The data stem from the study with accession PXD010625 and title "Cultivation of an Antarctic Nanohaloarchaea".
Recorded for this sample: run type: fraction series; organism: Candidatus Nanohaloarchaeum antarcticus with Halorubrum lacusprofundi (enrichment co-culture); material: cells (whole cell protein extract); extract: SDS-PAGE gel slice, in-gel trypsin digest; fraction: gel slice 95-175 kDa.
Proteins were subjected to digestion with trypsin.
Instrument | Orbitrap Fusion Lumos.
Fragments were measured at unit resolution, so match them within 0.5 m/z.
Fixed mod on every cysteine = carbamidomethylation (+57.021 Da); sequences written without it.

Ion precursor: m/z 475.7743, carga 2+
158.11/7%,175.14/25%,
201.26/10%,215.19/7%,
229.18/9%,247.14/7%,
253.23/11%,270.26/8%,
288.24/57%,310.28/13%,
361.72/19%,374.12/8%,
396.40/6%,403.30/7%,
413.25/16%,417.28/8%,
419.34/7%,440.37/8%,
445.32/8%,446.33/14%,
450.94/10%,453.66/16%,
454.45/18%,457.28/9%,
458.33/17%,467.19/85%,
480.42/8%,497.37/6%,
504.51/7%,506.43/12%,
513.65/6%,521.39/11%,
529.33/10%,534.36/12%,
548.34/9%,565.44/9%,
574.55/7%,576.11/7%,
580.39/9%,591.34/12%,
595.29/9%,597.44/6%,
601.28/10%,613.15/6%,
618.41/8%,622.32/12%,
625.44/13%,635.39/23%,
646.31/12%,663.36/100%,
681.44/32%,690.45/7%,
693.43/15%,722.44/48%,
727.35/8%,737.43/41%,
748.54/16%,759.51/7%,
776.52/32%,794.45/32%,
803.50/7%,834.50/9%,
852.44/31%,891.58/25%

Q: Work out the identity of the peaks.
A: 175.14 = y1 +R | 288.24 = y2 +L | 417.28 = y3 +E | 580.39 = y4 +Y | 693.43 = y5 +I | 794.45 = y6 +T | 534.36 = b4 | 663.36 = b5 +E | 776.52 = b6 +L | 158.11 = y1-17 | 270.26 = y2-18 | 646.31 = b5-17 | 759.51 = b6-17 | 635.39 = a5 | 467.19 = prec-18(2+)

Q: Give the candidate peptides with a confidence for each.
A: {"RTIYELR": "very strong, 99%"}

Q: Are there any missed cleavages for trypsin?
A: Yes: after R1 (1 in all).

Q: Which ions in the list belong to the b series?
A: b4, b5 and b6.

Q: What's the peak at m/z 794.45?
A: The signal at m/z 794.45 corresponds to y6, namely the last 6 residues (TIYELR), charge 1+.